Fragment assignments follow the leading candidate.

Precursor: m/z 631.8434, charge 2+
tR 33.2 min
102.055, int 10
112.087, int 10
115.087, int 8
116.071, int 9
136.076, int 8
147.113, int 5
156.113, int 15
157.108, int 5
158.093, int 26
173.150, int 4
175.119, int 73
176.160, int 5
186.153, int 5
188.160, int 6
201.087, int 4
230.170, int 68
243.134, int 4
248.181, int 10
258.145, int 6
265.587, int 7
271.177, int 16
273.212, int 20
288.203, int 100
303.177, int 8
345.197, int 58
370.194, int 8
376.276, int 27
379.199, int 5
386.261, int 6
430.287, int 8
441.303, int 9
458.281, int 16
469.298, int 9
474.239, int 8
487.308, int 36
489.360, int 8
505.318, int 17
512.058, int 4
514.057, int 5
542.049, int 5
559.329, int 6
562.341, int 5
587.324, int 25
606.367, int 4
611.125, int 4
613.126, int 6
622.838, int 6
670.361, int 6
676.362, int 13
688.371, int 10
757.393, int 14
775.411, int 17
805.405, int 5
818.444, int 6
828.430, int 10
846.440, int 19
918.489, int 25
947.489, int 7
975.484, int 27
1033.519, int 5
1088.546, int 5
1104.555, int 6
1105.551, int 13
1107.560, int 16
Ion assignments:
ion	m/z
y1	175.119
y2	288.203
y6	676.362
y7	805.405
y8	918.489
b1	345.197
b2	458.281
b3	587.324
b4	688.371
b5	775.411
b6	846.440
b7	975.484
y1-H2O	157.108
y1-NH3	158.093
y2-NH3	271.177
b4-H2O	670.361
b5-H2O	757.393
b6-H2O	828.430
a2	430.287
a3	559.329
a6	818.444
a7	947.489
parent-H2O^2+	622.838
int(AE)	201.087
int(LE)	243.134
imm E	102.055
imm R-NH3	112.087
whole tag	230.170
Suggested sequence: (+229.16)-DLETSAELR [almost certain]
Modified residues: a TMT 6/10/11-plex tag on the N-terminus | Calculated mass: 1261.6717 Da | Mass error: +0.4 ppm | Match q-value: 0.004 | Protein's organism: Mus musculus | Peptide ends: one end was not made by the enzyme | Residues the ladder does not order: none

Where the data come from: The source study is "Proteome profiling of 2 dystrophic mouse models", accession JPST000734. Origin (species): Mus musculus. Sample details: strain: C57BL/6 background; material: tibialis anterior muscle; health: mixed: healthy and Duchenne muscular dystrophy models; time: 80 weeks of age; multiplexed genotypes: wild type, mdx, mdx52 (3 mice each); fraction: IEF fraction 19. Peptides were produced with trypsin as the protease. Mass spectrometer Q Exactive, fragmentation HCD.